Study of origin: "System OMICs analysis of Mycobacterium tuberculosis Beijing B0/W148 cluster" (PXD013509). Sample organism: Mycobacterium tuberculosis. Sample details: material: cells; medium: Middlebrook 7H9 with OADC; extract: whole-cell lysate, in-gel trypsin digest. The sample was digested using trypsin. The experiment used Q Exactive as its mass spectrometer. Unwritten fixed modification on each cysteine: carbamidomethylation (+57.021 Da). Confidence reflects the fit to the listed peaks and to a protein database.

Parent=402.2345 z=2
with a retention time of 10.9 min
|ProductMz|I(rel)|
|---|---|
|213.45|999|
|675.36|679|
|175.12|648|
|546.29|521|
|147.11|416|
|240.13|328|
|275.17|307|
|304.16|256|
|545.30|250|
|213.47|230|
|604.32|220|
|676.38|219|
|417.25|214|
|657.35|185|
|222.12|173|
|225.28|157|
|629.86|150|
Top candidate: KAESLGAK [0.99]
Modified residues: none; Chemical formula: C34H62N10O12; Calculated mass: 802.4549 Da; Cleavages seen: 4 of 7; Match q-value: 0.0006; Protein match: ATP synthase subunit beta (atpD, P9WPU5); Neutral mass: 802.454 Da
Fragment ions:
147.11 → y1
275.17 → y3
604.32 → y6
675.36 → y7
657.35 → b7